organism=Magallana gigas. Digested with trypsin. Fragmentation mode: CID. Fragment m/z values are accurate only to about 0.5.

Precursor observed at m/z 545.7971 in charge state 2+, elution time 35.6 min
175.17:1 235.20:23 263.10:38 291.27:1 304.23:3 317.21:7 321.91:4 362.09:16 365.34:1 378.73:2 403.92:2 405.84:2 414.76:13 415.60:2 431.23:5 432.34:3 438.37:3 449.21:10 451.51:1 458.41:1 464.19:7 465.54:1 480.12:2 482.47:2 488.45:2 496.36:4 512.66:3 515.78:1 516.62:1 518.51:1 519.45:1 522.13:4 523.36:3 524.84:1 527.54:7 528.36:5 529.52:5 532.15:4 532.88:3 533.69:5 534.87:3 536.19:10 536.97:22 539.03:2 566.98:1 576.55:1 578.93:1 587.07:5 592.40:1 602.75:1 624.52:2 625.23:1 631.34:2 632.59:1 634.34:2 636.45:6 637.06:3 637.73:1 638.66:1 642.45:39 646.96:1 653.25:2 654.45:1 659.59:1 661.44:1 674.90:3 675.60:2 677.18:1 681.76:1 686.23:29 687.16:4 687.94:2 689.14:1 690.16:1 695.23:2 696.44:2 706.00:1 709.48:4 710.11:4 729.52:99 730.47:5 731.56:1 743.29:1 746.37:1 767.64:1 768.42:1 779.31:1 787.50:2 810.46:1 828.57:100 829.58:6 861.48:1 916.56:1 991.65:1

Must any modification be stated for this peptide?
No, none to report.

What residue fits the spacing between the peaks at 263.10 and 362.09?
It works out to 98.99, which fits valine (V) (residue mass 99.07).

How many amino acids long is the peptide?
It has 9 residues.

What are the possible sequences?
VYVSPLQER, almost certain, 99%

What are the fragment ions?
304.23: y2 +ER
642.45: y5 +PLQ
729.52: y6 +S
828.57: y7 +V
414.76: y7 2+
496.36: y8 2+ +Y
263.10: b2 +VY
362.09: b3 +V
449.21: b4 +S
787.50: b7 +PLQ
431.23: b4-H2O
235.20: a2
536.97: precursor-H2O 2+
730.47: y6 iso1
829.58: y7 iso1

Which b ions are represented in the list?
b2, b3, b4 and b7.

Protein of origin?
procollagen-lysine 5-dioxygenase (CGI_10025850, K1Q4W6), residues 620 to 628 (shared; other genes: 6).